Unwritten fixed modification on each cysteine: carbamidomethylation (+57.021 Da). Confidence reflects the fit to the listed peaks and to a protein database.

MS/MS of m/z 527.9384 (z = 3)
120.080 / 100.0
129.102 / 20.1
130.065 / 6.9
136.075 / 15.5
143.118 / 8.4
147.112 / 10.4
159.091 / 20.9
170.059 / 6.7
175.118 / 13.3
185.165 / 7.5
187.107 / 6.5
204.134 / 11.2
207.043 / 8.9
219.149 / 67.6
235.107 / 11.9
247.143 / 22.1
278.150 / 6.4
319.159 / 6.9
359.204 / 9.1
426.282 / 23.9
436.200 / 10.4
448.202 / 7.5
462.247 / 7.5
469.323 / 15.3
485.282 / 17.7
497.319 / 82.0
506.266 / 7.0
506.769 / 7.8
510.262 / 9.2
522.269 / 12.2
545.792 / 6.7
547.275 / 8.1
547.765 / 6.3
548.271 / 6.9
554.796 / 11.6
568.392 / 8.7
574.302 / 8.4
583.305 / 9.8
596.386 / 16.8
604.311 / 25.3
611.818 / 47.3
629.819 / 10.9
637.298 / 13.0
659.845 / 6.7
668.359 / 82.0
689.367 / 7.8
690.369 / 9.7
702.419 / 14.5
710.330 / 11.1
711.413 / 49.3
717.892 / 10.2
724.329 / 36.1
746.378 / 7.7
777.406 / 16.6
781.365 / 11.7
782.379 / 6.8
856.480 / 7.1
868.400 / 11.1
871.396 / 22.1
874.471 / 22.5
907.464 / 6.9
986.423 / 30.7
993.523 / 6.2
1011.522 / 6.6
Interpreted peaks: 147.112 = y1+ +K | 522.269 = y4+ +CSK | 637.298 = y5+ +D | 724.329 = y6+ +S | 871.396 = y7+ +F | 436.200 = y7++ | 986.423 = y8+ +D | 426.282 = b4+ | 497.319 = b5+ +A | 596.386 = b6+ +V | 711.413 = b7+ +D | 129.102 = y1-H2O+ | 469.323 = a5+ | 568.392 = a6+ | 120.080 = imm. F
Candidates, best first:
1. RIGVAVDFSDCSKK, 99%
Modified residues: only the fixed ones; Molecular formula: C67H112N20O22S; Calculated monoisotopic mass: 1580.7981 Da; Precursor error: -3.0 ppm; Explained intensity: 40%; Bond coverage: 8 of 13; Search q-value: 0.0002; Protein match: (thale cress) hypothetical protein (At3g17020, A0A384KJY5); Measured neutral mass: 1580.793 Da; Residues the ladder does not order: R1-V4, C11-K13
Apparently also in the isolation window: WSAYVEDGK (2+, m/z 527.74): 204.134 = y2+ | 319.159 = y3+ | 448.202 = y4+ | 710.330 = y6+ | 781.365 = y7+ | 868.400 = y8+

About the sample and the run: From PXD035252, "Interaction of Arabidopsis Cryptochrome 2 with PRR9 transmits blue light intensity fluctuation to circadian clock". This one is from Arabidopsis thaliana. Two-week-old PRR9:PRR9-GFP seedlings, 5 h blue light; GFP-Trap immunoprecipitation, on-bead trypsin digestion; 20 cm EASY-Spray C18 nanoLC, 75 min gradient; Orbitrap Fusion Lumos DDA with HCD; Proteome Discoverer 2.4 with phosphorylation as variable modification. Proteolytic enzyme: trypsin. Note that the data were acquired on Orbitrap Fusion Lumos with HCD fragmentation.